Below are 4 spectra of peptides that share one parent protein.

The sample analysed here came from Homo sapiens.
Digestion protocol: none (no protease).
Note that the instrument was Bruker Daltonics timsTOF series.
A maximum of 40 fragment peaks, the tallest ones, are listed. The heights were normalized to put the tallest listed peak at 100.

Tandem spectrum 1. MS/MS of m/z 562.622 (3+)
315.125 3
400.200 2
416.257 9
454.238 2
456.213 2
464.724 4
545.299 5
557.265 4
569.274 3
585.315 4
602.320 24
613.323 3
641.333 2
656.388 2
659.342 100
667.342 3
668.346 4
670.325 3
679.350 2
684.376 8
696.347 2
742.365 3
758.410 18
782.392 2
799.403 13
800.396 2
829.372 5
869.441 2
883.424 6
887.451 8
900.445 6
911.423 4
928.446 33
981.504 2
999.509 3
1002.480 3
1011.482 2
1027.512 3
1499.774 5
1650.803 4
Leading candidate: WGKVNVDEVGGEALGR
Reliability: 0.99
Other candidates: none close
Peak identities: 659.34 is y7, 928.45 is b8, 602.32 is y6, 758.41 is y8, 799.40 is b7, 416.26 is y4, 684.38 is b6, 887.45 is y9, 900.45 is a8, 545.30 is y5, 1499.77 is y15, 585.32 is b5, 911.42 is b8-NH3, 464.72 is b8^2+, 1027.51 is b9, 1002.48 is y10, 999.51 is a9, 315.13 is int. GGEA, 869.44 is y9-H2O, 641.33 is y7-H2O, 400.20 is b7^2+, 456.21 is b8-NH3^2+, 800.40 is b7 13C, 454.24 is b4-NH3, 656.39 is a6

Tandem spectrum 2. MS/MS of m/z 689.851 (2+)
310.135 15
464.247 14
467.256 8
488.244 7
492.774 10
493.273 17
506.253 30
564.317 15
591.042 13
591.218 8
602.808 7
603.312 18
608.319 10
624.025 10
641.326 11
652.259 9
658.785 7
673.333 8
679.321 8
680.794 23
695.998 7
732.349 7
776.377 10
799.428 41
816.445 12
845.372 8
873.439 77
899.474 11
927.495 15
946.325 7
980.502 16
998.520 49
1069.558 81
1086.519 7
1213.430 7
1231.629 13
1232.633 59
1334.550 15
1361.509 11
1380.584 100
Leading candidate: KEFTPPVQAAYQ
Reliability: 0.99
Other candidates: none close
Peak identities: 1069.56 is b10, 873.44 is y8, 1232.63 is b11, 998.52 is b9, 799.43 is b7, 506.25 is b4, 603.31 is b5, 493.27 is int. PPVQA, 980.50 is b9-H2O, 927.50 is b8, 564.32 is int. PPVQAA, 310.14 is y2, 464.25 is b8^2+, 608.32 is b11-NH3^2+, 776.38 is y7, 679.32 is y6, 467.26 is int. PVQAA, 488.24 is b4-H2O

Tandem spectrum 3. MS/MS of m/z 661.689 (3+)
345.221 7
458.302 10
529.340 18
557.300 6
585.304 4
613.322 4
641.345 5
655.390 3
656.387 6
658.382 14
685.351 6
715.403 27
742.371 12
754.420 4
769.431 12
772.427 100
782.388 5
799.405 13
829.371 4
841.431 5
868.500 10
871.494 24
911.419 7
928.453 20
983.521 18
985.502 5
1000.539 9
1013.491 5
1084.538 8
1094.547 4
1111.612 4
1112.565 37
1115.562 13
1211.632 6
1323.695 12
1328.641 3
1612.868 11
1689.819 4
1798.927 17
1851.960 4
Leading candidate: ALWGKVNVDEVGGEALGRL
Reliability: 0.99
Other candidates: none close
Peak identities: 772.43 is y8, 1112.57 is b10, 715.40 is y7, 871.49 is y9, 983.52 is b9, 529.34 is y5, 1798.93 is y17, 658.38 is y6, 1115.56 is y11, 769.43 is b7, 1612.87 is y16, 868.50 is b8, 458.30 is y4, 1000.54 is y10, 345.22 is y3, 1211.63 is b11, 754.42 is y8-H2O, 1094.55 is b10-H2O, 1851.96 is b18, 655.39 is b6

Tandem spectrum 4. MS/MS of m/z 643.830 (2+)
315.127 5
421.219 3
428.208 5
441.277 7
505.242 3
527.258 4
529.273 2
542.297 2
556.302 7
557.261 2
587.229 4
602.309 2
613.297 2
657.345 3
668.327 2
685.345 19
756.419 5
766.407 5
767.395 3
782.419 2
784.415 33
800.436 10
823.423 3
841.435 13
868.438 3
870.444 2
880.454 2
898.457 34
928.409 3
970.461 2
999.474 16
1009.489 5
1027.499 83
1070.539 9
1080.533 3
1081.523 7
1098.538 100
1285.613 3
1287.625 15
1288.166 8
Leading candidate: KVNVDEVGGEALG
Reliability: 0.99
Other candidates: none close
Peak identities: 1098.54 is b11, 1027.50 is b10, 898.46 is b9, 784.42 is b7, 685.35 is b6, 841.44 is b8, 1070.54 is a11, 441.28 is b4, 556.30 is b5, 756.42 is a7, 1009.49 is b10-H2O, 428.21 is y5-H2O, 766.41 is b7-H2O, 315.13 is int. GGEA, 657.35 is a6, 823.42 is b8-H2O, 505.24 is b10-H2O^2+, 1080.53 is b11-H2O, 767.40 is b7-NH3, 421.22 is b8^2+, 668.33 is b6-NH3, 880.45 is b9-H2O, 602.31 is y7

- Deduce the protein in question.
  Hemoglobin subunit beta (HBB, P68871).

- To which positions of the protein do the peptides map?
  ALWGKVNVDEVGGEALGRL (14-32), WGKVNVDEVGGEALGR (16-31), KVNVDEVGGEALG (18-30), KEFTPPVQAAYQ (121-132).

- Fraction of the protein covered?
  31 of 147 residues; coverage 21%.